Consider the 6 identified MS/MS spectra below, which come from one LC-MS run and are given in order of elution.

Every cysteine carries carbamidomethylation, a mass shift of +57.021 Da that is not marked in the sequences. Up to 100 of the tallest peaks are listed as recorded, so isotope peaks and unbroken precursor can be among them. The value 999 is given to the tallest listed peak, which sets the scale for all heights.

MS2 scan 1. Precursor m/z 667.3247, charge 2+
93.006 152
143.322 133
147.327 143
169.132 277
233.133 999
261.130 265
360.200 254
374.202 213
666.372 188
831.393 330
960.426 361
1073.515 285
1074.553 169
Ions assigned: a2 = 233.133 | b2 = 261.130 | y3 = 360.200 | b3 = 374.202 | y8 = 831.393 | y9 = 960.426 | y10 = 1073.515
Best match: M(ox)IIEAVGEDANR
Posterior probability: 0.90
Mass error: +0.4 ppm
Measured neutral mass: 1332.635 Da

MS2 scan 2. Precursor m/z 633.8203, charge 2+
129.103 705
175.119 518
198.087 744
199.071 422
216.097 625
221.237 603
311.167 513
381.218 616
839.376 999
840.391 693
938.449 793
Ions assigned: y1-H2O = 129.103 | b2-H2O = 198.087 | b2-NH3 = 199.071 | b2 = 216.097 | b3-H2O = 311.167 | y3 = 381.218 | y8 = 839.376 | y9 = 938.449
Best match: QSIVSQAGDSFK
Posterior probability: 0.90
Mass error: +0.7 ppm
Measured neutral mass: 1265.626 Da

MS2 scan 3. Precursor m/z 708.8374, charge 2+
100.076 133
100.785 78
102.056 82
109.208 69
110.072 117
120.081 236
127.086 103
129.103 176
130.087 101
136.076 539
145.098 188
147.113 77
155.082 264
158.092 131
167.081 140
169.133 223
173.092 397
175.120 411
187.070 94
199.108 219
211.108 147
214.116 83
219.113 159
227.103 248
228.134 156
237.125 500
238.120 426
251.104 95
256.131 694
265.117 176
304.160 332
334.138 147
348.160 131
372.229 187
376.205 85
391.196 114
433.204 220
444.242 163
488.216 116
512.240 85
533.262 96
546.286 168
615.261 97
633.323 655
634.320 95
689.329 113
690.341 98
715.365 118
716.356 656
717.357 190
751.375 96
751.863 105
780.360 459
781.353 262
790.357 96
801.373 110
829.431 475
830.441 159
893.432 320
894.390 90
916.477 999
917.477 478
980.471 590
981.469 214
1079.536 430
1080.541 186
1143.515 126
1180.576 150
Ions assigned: E immonium = 102.056 | Y immonium = 136.076 | a2 = 145.098 | b2-H2O = 155.082 | y1-NH3 = 158.092 | b2 = 173.092 | y1 = 175.120 | b3-H2O = 256.131 | y2 = 304.160 | internal SIM(ox) = 348.160 | y3 = 433.204 | y4 = 546.286 | y5 = 633.323 | y5 iso1 = 634.320 | y6-CH4SO = 716.356 | y6-CH4SO iso1 = 717.357 | y6 = 780.360 | y7 = 893.432 | y8-CH4SO = 916.477 | y8-CH4SO iso1 = 917.477 | y8 = 980.471 | y8 iso1 = 981.469 | y9-CH4SO = 1079.536 | y9-CH4SO iso1 = 1080.541 | y9 = 1143.515 | y10-CH4SO = 1180.576
Best match: ATTYSIM(ox)SIEER
Posterior probability: 0.99
Mass error: +0.0 ppm
Measured neutral mass: 1415.660 Da

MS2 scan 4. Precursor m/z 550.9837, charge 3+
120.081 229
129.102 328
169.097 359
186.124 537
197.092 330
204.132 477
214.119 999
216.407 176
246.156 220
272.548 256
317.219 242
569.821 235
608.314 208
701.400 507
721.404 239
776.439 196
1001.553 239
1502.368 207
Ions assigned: y1-H2O = 129.102 | a2 = 186.124 | b2-NH3 = 197.092 | y2 = 204.132 | b2 = 214.119 | y3 = 317.219 | y11²⁺ = 569.821 | y7 = 701.400 | y15²⁺ = 776.439
Best match: VNVSLHTAKPGMVIGK
Posterior probability: 0.90
Mass error: +0.3 ppm
Measured neutral mass: 1649.929 Da

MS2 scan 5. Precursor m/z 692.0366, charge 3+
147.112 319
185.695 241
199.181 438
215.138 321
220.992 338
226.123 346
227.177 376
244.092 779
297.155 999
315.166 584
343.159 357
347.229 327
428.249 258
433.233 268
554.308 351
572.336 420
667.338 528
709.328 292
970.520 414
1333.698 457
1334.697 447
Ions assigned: y1 = 147.112 | internal II-CO = 199.181 | internal TI = 215.138 | internal II = 227.177 | b3 = 244.092 | a4 = 315.166 | b4 = 343.159 | y3 = 347.229 | y10²⁺ = 554.308 | y12²⁺ = 667.338 | y9 = 970.520 | y12 = 1333.698 | y12 iso1 = 1334.697
Best match: ADGVIIATPEHNHTISASLK
Posterior probability: 0.90
Mass error: +1.2 ppm
Measured neutral mass: 2073.088 Da

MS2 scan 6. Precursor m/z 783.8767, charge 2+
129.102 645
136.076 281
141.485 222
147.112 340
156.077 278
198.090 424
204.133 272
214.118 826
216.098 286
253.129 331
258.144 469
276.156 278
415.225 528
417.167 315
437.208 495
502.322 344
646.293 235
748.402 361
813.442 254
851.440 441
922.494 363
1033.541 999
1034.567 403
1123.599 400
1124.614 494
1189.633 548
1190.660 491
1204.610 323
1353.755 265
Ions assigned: y1-H2O = 129.102 | y1 = 147.112 | b3-H2O = 198.090 | b3 = 216.098 | y2-H2O = 258.144 | y2 = 276.156 | y4 = 502.322 | y7 = 851.440 | y8 = 922.494 | y9-NH3 = 1033.541 | y11 = 1204.610
Best match: AGSM(ox)GPQASFDLLEK
Posterior probability: 0.99
Mass error: -0.5 ppm
Measured neutral mass: 1565.739 Da

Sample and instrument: The study covers Streptococcus pneumoniae TIGR4 and Streptococcus pneumoniae D39. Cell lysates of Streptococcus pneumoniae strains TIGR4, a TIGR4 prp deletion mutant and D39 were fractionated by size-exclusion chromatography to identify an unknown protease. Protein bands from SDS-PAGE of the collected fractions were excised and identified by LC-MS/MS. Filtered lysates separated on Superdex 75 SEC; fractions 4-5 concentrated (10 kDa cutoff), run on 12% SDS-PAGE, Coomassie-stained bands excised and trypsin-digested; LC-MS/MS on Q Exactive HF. Digestion was done with trypsin. The instrument was Q Exactive HF.